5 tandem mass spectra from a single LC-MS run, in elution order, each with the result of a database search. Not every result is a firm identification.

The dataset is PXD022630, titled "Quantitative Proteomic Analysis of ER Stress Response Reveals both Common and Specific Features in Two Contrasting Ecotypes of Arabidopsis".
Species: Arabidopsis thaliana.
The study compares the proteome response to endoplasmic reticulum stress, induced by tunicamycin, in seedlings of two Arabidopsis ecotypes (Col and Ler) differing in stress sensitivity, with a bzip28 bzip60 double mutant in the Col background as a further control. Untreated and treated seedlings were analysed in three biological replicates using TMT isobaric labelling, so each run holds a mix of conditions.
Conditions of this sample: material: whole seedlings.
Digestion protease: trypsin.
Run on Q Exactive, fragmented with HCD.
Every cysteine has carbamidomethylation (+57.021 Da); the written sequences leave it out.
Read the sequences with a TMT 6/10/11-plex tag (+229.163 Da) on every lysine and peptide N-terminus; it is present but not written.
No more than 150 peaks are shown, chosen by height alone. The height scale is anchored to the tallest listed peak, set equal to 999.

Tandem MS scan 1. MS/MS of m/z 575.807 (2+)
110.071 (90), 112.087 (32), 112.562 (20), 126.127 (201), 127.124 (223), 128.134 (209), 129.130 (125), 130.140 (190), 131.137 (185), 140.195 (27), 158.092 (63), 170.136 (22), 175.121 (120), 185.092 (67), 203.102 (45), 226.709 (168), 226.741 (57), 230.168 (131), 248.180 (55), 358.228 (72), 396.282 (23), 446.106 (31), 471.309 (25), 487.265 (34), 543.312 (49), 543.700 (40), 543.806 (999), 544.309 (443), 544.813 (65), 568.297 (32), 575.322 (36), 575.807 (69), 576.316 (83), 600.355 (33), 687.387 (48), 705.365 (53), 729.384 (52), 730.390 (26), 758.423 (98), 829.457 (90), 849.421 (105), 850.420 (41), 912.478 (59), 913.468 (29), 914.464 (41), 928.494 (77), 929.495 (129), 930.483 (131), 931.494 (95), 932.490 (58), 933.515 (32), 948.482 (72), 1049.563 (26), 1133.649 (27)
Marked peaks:
- y(1) +R, 175.121
- b(1) +Q, 358.228
- b(2) +L, 471.309
- b(3) +E, 600.355
- b(4) +S, 687.387
- b(5) +A, 758.423
- b(6) +A, 829.457
- y(1)-NH3, 158.092
- y(5)-CH4SO, 487.265
- y(7)-CH4SO, 729.384
- precursor-CH4SO 2+, 543.806
- precursor 2+, 575.807
- imm R-NH3, 112.087
- intact tag, 230.168
- reporter, 126.127
- reporter, 127.124
- reporter, 128.134
- reporter, 129.130
- reporter, 130.140
- reporter, 131.137
- precursor-CH4SO 2+ M+1, 544.309
- precursor-CH4SO 2+ M+2, 544.813
- precursor 2+ M+1, 576.316
- y(7)-CH4SO M+1, 730.390
Peptide: QLESAAM(+15.99)R
ID confidence: confident, 98%
Molecular formula: C44[13C]4H84N13[15N]O16S | Share of listed intensity explained: 68% | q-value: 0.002 | Residues whose order the peaks leave open: none

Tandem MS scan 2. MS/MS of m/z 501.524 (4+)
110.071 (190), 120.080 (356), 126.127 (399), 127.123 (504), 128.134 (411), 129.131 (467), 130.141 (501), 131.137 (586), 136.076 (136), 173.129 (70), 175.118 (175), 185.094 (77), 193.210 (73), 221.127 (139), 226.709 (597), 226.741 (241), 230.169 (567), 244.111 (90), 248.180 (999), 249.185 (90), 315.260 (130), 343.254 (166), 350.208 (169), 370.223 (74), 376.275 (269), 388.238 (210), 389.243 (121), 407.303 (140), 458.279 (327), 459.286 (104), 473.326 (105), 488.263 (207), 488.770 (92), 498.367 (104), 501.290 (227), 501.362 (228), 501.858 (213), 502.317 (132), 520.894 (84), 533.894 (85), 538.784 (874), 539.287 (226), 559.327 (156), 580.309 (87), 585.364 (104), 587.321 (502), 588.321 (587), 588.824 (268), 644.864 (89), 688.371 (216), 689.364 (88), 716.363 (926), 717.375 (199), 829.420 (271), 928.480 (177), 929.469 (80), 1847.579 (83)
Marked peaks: nothing assigned
Peptide: unassigned

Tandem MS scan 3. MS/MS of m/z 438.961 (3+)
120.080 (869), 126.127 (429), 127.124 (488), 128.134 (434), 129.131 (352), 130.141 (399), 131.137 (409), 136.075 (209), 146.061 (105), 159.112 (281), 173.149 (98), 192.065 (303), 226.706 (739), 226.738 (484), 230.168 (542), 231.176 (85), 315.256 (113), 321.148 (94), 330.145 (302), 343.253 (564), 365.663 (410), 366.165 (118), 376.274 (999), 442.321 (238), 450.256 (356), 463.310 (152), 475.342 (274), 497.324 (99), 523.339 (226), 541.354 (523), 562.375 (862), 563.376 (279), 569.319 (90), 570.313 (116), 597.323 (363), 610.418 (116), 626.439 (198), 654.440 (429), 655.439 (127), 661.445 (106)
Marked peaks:
- y(1) +K, 376.274
- y(2) +V, 475.342
- y(3) +S, 562.375
- y(4) +V, 661.445
- b(1) +L, 343.253
- b(3) +PT, 541.354
- b(4) +L, 654.440
- b(3)-H2O, 523.339
- a(1), 315.256
- a(4), 626.439
- intact tag, 230.168
- reporter, 126.127
- reporter, 127.124
- reporter, 128.134
- reporter, 129.131
- reporter, 130.141
- reporter, 131.137
- intact tag M+1, 231.176
- y(3) M+1, 563.376
- b(4) M+1, 655.439
Peptide: LPTLVSVK
ID confidence: fairly confident, 95%
Molecular formula: C56[13C]8H113N11[15N]2O15 | Share of listed intensity explained: 59% | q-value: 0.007 | Residues whose order the peaks leave open: P2-T3

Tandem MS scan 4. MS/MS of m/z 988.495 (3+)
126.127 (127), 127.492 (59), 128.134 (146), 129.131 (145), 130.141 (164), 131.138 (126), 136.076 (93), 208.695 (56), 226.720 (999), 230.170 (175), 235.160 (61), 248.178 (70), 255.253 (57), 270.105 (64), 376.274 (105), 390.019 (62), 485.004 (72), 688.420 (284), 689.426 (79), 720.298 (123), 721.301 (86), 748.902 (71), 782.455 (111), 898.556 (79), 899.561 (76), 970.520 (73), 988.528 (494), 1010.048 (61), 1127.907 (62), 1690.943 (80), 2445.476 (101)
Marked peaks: nothing assigned
Peptide: unknown

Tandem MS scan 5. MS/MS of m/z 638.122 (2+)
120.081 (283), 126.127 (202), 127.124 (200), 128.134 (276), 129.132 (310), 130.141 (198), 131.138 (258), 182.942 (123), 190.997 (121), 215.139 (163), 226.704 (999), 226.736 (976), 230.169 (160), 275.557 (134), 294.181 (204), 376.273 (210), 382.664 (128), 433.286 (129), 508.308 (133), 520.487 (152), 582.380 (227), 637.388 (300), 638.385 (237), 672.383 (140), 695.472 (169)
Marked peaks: nothing assigned
Peptide: no reliable match